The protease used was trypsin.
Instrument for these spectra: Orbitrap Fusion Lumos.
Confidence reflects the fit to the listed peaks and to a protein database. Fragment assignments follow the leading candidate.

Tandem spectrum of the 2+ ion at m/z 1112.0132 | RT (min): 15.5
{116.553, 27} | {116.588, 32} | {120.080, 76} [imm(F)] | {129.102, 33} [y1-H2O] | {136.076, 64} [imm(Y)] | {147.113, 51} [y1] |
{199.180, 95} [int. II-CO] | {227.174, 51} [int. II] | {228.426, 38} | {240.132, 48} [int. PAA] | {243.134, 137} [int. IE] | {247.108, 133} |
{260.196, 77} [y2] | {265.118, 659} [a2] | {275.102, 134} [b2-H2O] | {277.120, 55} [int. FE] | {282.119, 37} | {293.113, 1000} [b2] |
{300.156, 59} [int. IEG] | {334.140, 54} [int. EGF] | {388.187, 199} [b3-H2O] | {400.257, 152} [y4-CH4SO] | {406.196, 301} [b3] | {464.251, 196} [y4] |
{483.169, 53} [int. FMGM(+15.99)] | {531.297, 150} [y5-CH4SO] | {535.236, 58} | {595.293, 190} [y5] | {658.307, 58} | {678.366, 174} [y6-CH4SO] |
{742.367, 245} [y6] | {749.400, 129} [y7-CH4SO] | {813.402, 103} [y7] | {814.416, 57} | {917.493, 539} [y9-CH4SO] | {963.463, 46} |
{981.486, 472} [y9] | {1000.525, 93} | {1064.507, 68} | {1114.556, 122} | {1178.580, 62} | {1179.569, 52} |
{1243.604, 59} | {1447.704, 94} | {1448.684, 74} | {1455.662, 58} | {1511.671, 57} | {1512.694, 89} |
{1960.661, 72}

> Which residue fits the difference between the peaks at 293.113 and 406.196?
The gap is 113.083, which matches leucine or isoleucine (L/I), residue mass 113.084.

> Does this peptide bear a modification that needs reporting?
Yes. What should be reported: oxidation on M10 and oxidation on M17.

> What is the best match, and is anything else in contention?
EYIIEGFENM(+15.99)PAAFMGM(+15.99)LK
Posterior probability: 98%

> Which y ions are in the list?
y1, y2, y4, y5, y6, y7 and y9.

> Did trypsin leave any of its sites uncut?
There are none.

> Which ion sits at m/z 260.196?
The ion at m/z 260.196 is y2, corresponding to the last 2 residues (LK), charge 1+.